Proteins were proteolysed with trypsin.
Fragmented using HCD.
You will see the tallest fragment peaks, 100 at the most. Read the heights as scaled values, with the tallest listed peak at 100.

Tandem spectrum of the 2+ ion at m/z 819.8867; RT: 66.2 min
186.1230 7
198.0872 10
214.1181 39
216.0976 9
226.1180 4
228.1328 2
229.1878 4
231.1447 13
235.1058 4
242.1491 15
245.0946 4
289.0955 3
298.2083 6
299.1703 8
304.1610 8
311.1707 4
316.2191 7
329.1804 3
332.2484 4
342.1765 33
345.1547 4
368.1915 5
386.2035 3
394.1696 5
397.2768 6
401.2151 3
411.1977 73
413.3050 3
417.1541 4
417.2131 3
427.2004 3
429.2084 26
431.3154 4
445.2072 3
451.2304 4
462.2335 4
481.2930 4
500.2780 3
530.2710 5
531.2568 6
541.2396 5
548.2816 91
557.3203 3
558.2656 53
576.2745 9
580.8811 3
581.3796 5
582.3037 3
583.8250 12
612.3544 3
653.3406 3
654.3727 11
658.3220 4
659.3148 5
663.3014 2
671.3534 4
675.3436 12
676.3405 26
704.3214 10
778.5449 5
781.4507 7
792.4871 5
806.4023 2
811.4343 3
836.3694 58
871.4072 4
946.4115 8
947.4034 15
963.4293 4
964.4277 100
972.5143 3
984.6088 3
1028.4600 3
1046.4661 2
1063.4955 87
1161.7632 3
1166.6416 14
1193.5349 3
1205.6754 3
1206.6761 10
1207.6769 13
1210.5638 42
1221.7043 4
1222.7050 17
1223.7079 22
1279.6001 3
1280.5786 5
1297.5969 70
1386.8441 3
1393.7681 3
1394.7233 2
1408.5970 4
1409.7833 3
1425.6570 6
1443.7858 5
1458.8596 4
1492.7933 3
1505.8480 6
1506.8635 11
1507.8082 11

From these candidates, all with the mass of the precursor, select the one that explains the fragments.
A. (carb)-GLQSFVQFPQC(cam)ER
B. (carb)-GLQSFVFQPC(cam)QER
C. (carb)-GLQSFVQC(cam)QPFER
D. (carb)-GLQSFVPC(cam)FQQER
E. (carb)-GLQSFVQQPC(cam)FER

Final answer: C, (carb)-GLQSFVQC(cam)QPFER. Compare the matched b and y ions: 12 for A, 11 for B, 16 for C, 11 for D and 13 for E.

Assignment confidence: 0.99
Peaks accounted for: 304.1610 is y2, 451.2304 is y3, 548.2816 is y4, 676.3405 is y5, 836.3694 is y6, 964.4277 is y7, 1063.4955 is y8, 1210.5638 is y9, 1297.5969 is y10, 1425.6570 is y11, 214.1181 is b2, 342.1765 is b3, 429.2084 is b4, 576.2745 is b5, 675.3436 is b6, 963.4293 is b8, 530.2710 is y4-H2O, 531.2568 is y4-NH3, 659.3148 is y5-NH3, 947.4034 is y7-NH3, 1046.4661 is y8-NH3, 1193.5349 is y9-NH3, 1280.5786 is y10-NH3, 704.3214 is y11-H2O++, 411.1977 is b4-H2O, 558.2656 is b5-H2O, 658.3220 is b6-NH3, 946.4115 is b8-NH3, 186.1230 is a2, 401.2151 is a4, 198.0872 is QS-H2O internal, 216.0976 is QS internal, 226.1180 is QP internal, 228.1328 is VQ internal, 235.1058 is SF internal, 242.1491 is LQ internal, 289.0955 is QC(cam) internal, 311.1707 is LQS-H2O internal, 329.1804 is LQS internal, 417.1541 is QC(cam)Q internal, 462.2335 is QSFV internal